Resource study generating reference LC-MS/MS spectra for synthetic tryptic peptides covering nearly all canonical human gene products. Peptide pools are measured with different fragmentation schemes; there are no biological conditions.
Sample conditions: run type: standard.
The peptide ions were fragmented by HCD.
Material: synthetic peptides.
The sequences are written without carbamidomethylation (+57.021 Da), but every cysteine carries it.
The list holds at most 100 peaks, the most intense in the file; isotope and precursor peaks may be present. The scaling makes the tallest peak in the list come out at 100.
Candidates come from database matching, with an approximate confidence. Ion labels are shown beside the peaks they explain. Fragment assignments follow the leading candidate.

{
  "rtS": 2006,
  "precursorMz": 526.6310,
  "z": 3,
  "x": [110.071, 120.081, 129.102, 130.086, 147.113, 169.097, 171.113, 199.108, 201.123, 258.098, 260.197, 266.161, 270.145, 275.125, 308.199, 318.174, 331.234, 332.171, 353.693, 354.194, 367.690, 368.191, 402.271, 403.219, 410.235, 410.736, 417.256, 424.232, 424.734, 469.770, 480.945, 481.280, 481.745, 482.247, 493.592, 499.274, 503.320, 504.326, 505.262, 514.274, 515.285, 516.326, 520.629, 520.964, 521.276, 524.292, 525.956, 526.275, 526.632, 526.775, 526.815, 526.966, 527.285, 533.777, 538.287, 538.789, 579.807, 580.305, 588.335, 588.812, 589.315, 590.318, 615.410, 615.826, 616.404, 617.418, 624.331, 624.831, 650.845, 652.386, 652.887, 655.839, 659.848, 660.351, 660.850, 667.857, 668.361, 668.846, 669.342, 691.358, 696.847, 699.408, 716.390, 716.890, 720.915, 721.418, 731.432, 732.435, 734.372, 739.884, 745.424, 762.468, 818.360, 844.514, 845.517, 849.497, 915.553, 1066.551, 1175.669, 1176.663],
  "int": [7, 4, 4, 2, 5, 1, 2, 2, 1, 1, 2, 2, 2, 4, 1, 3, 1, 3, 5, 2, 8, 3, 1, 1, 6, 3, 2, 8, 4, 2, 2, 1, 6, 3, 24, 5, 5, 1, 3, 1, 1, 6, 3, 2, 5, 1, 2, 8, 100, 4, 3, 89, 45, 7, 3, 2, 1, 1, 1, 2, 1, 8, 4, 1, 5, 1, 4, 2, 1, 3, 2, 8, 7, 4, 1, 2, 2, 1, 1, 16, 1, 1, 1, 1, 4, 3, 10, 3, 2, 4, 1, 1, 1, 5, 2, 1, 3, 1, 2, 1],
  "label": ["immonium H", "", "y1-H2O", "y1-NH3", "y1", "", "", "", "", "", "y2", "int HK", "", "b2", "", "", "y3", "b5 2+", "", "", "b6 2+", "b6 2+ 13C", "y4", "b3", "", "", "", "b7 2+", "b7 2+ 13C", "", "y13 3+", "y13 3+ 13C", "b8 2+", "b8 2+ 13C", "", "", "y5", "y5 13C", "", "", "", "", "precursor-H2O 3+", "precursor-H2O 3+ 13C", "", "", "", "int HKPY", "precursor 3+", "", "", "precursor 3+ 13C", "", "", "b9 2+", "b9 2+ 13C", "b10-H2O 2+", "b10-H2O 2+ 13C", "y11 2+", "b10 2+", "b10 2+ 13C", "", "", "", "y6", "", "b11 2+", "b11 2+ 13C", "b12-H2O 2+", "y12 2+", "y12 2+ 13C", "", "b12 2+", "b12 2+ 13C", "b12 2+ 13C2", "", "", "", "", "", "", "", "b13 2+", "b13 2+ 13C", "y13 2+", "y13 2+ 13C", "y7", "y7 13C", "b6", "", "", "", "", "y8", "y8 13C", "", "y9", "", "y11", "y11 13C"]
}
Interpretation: HHKPYALDLTAALK
Probability correct: 0.99
Other candidates: none found
Molecular formula: C73H116N20O19
Precursor mass error: -0.9 ppm
Order taken from the database: P4-Y5
Looks chimeric with: TPAMIGCSFVVNRK [z=3] - 199.11 [b2], 270.15 [b3], 417.26 [y3], 516.33 [y4], 849.50 [y7], 1066.55 [y9]